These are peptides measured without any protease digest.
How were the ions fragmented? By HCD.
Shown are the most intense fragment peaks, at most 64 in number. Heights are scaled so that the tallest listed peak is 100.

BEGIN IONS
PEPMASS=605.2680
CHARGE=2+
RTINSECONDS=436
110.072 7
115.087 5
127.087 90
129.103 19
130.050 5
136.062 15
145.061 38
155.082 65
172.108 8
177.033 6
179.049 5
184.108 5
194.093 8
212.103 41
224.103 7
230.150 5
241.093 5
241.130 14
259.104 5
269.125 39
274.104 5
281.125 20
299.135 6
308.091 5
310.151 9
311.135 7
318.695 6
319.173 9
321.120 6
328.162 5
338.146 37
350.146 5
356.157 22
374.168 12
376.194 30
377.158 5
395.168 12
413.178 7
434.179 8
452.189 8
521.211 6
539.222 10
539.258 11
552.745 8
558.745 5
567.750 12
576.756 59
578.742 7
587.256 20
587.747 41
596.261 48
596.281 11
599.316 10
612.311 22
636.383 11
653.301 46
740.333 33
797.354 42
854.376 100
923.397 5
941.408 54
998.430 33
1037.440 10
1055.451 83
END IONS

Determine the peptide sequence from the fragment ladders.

A neutral mass of 1208.521 Da follows from the precursor at m/z 605.2680 with charge 2+.

y series from the C-terminal end, starting value H2O + H+ (19.018):
y(n) 319.173: +300.155 = unidentified residues
y(n) 376.194: +57.021 = G
y(n) 539.258: +163.064 = Y
y(n) 596.281: +57.023 = G
y(n) 653.301: +57.020 = G
y(n) 740.333: +87.032 = S
y(n) 797.354: +57.021 = G
y(n) 854.376: +57.022 = G
y(n) 941.408: +87.032 = S
y(n) 998.430: +57.022 = G
y(n) 1055.451: +57.021 = G
Subtracting the last y ion from MH+: 154.08 = a mass that would fit G + P

b-ion series, N-terminus onward, starting at 1.007 (a proton):
b2 155.082: +154.075 = a mass that would fit G + P
b3 212.103: +57.021 = G
b4 269.125: +57.022 = G
b5 356.157: +87.032 = S
b6 413.178: +57.021 = G

From these steps alone: [154.075]GGSGGSGGYG[300.155].

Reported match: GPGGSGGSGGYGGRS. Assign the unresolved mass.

GP accounts for the 154.075 gap (calc. 154.074).
GRS accounts for the 300.155 gap (calc. 300.155).
Whole peptide: calculated 1208.517 Da, measured 1208.521.

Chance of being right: 99%
Annotation:
319.173 y3
376.194 y4
539.258 y5
596.281 y6
653.301 y7
740.333 y8
797.354 y9
854.376 y10
941.408 y11
998.430 y12
1055.451 y13
576.756 y14++
155.082 b2
212.103 b3
269.125 b4
356.157 b5
413.178 b6
552.745 b14++
923.397 y11-H2O
1037.440 y13-H2O
567.750 y14-H2O++
194.093 b3-H2O
338.146 b5-H2O
395.168 b6-H2O
452.189 b7-H2O
539.222 b8-H2O
127.087 a2
184.108 a3
241.130 a4
328.162 a5
596.261 p-H2O++
145.061 internal GS
259.104 internal GGSG
299.135 internal PGGS